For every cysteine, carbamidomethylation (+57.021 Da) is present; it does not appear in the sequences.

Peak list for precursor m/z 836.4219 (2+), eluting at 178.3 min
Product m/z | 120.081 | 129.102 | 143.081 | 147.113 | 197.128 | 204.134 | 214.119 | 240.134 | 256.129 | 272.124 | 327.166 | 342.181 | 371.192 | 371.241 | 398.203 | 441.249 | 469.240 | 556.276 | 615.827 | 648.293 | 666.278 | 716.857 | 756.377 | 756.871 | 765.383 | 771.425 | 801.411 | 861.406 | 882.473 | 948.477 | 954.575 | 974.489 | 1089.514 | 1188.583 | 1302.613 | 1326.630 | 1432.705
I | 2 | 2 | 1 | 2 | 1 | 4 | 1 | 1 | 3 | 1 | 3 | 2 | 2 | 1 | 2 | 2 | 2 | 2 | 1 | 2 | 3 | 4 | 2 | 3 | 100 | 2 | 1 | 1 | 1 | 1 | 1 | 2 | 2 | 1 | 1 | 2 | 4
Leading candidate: [+43.0058]-VPPFVDLNVNSNEGK (99%)
PTMs: carbamylation on the N-terminus
Mass error: +1.7 ppm
Cleavages seen: 9 of 14
Protein: ATP-dependent RNA helicase DDX18 (DDX18, Q9NVP1)
Protein's organism: Homo sapiens
Observed mass: 1670.829 Da
Peak identities:
  120.081 F immonium
  129.102 y1-H2O
  143.081 b1
  147.113 y1
  204.134 y2
  214.119 internal NV
  240.134 b2
  342.181 internal PPF
  441.249 internal PPFV
  556.276 internal PPFVD
  648.293 y6
  716.857 y13++
  756.377 y14-H2O++
  756.871 y14-NH3++
  765.383 y14++
  861.406 y8
  974.489 y9
  1089.514 y10
  1188.583 y11
  1432.705 y13

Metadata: The sample originates from Homo sapiens. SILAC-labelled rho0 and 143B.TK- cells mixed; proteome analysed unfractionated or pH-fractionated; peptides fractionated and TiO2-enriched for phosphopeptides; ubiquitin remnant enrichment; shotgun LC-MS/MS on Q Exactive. The sample: material: cells; strain: 143B.TK- and its rho0 derivative (mixed); method: SILAC labelling, Q Exactive; silac mix: rho0 cells versus parental 143B.TK- cells. Peptides were generated by digestion with trypsin. Fragmented using HCD.